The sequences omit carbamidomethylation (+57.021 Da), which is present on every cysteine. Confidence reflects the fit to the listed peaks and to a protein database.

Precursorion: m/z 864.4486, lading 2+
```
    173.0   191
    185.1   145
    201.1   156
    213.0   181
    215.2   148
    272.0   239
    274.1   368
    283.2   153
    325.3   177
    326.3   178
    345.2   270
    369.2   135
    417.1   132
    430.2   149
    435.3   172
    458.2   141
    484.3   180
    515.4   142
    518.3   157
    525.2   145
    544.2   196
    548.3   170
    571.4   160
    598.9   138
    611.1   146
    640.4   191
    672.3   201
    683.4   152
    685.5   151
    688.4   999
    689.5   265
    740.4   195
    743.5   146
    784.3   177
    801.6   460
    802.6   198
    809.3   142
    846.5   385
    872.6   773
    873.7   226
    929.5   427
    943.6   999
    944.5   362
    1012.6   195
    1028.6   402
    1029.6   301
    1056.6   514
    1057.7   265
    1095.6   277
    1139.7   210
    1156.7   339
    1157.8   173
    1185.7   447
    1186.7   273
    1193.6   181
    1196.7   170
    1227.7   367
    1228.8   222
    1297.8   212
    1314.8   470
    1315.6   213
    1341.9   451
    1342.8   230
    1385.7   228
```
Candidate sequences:
- TGDINAQVEDNLLGIR (99%)
Modified residues: none
Molecular formula: C72H122N22O27
Calculated monoisotopic mass: 1726.8850 Da
Intensity explained: 28%
Bonds covered: 10 of 15
Order not fixed by the main ion series: T1-D3, E9-D10, G14-R16
Fragment matches:
```
    173.0   191 ?
    185.1   145 ?
    201.1   156 ?
    213.0   181 ?
    215.2   148 ?
    272.0   239 ?
    274.1   368 b3
    283.2   153 ?
    325.3   177 ?
    326.3   178 ?
    345.2   270 y3
    369.2   135 b4-H2O
    417.1   132 ?
    430.2   149 ?
    435.3   172 ?
    458.2   141 y4
    484.3   180 b5-NH3
    515.4   142 ?
    518.3   157 ?
    525.2   145 ?
    544.2   196 a6
    548.3   170 ?
    571.4   160 y5
    598.9   138 ?
    611.1   146 ?
    640.4   191 ?
    672.3   201 a7
    683.4   152 ?
    685.5   151 y6
    688.4   999 ?
    689.5   265 ?
    740.4   195 ?
    743.5   146 ?
    784.3   177 ?
    801.6   460 ?
    802.6   198 ?
    809.3   142 ?
    846.5   385 ?
    872.6   773 ?
    873.7   226 ?
    929.5   427 y8
    943.6   999 ?
    944.5   362 ?
    1012.6   195 ?
    1028.6   402 y9
    1029.6   301 y9 M+1
    1056.6   514 ?
    1057.7   265 ?
    1095.6   277 ?
    1139.7   210 ?
    1156.7   339 y10
    1157.8   173 y10 M+1
    1185.7   447 ?
    1186.7   273 ?
    1193.6   181 ?
    1196.7   170 ?
    1227.7   367 y11
    1228.8   222 y11 M+1
    1297.8   212 ?
    1314.8   470 ?
    1315.6   213 ?
    1341.9   451 y12
    1342.8   230 y12 M+1
    1385.7   228 ?
```

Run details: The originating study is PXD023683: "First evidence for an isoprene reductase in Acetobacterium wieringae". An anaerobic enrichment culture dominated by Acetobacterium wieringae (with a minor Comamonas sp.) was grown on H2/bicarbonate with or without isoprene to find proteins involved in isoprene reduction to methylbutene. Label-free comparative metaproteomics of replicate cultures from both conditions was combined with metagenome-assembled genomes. The sample: organism: enrichment culture (Acetobacterium wieringae and Comamonas sp.); material: cells; medium: H2/bicarbonate minimal medium; treatment: isoprene; time: 10 days. Digestion enzyme: trypsin. The mass spectrometer used was Orbitrap Fusion Lumos, with HCD as the fragmentation method. Expect fragment mass errors of up to 0.5 m/z.